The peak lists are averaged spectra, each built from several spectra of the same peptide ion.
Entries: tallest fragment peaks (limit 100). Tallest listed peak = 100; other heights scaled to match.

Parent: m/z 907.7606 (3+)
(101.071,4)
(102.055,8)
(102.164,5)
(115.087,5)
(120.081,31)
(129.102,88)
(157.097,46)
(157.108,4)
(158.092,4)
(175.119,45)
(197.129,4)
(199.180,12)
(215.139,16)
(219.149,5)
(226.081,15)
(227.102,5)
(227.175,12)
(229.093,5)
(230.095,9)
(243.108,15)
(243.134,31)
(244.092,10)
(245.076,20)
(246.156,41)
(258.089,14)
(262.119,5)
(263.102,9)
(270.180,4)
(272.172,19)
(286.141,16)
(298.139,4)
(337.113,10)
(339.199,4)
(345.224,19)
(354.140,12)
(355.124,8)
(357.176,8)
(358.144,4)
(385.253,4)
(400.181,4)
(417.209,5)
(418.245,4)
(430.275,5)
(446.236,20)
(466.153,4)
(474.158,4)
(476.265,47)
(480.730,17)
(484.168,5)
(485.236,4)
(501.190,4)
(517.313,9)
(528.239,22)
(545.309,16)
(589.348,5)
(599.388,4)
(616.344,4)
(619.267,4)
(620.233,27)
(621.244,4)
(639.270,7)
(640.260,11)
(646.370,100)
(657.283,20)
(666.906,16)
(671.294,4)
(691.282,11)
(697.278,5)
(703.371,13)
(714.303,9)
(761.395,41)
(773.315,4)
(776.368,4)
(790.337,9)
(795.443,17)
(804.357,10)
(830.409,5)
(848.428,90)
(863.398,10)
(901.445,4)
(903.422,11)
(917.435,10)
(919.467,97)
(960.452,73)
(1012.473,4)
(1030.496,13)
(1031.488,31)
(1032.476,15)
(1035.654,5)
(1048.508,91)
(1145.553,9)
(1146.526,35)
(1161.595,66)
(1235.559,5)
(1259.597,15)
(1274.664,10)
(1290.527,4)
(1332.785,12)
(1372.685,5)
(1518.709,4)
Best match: IENQE[Carboxy]GLNNFDEILEASDGIMVAR, tentative / IENQEGLNNFDE[Carboxy]ILEASDGIMVAR, speculative
Protein match: Pyruvate kinase I (pykF, P0AD61)
Species: Escherichia coli
Matched peaks for the first candidate:
175.119: y1
246.156: y2
345.224: y3
476.265: y4
589.348: y5
646.370: y6
761.395: y7
848.428: y8
919.467: y9
1048.508: y10
1161.595: y11
1274.664: y12
243.134: b2
357.176: b3
485.236: b4
157.108: y1-H2O
158.092: y1-NH3
1030.496: y10-H2O
1031.488: y10-NH3
640.260: b5-H2O
697.278: b6-H2O
215.139: a2
199.180: int IL-CO
226.081: int EN-H2O
227.175: int IL
229.093: int NN
243.108: int NQ
244.092: int EN
245.076: int DE
262.119: int NF
263.102: int FD
286.141: int DGI
101.071: Q immonium
102.055: E immonium
120.081: F immonium
1032.476: y10-NH3 13C

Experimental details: The biological source of the sample is Escherichia coli. Frag. method: HCD.